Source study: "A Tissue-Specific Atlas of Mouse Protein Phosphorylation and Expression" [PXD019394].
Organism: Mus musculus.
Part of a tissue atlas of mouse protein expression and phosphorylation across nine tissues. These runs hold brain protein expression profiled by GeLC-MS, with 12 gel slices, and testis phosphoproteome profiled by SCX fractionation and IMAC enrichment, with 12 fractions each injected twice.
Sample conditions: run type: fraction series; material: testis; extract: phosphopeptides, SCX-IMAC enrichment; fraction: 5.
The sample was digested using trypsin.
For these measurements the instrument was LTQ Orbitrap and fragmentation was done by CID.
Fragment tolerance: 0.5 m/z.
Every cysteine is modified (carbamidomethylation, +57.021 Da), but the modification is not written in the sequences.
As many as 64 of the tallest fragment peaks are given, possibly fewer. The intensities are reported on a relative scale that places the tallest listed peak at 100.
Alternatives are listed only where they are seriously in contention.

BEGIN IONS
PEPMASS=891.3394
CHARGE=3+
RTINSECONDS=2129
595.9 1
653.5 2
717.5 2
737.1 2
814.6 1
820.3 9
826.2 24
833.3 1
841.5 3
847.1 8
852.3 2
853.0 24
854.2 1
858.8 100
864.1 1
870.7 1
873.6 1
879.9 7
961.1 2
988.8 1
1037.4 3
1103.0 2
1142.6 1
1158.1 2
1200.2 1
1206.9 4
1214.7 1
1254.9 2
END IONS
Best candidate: [Gln->pyro-Glu]-QNGSNDS[Phospho]DRYS[Phospho]DNDEDSKIELK (prob. 0.40); [Gln->pyro-Glu]-QNGSNDSDRY[Phospho]S[Phospho]DNDEDSKIELK (prob. 0.25); [Gln->pyro-Glu]-QNGS[Phospho]NDSDRYS[Phospho]DNDEDSKIELK (prob. 0.15); [Gln->pyro-Glu]-QNGSNDS[Phospho]DRY[Phospho]SDNDEDSKIELK (prob. 0.05)
Positional isomers that this scan does not fully resolve.
Protein: Lamina-associated polypeptide 2, isoforms beta/delta/epsilon/gamma (Tmpo, Q61029); Measured neutral mass: 2670.996 Da
Labelled peaks, taking the likeliest candidate: 653.5 (y11++); 717.5 (y6); 847.1 (b14-H2O++); 853.0 (a8); 858.8 (p-H3PO4+++); 1103.0 (y18-H3PO4++); 1206.9 (b20++)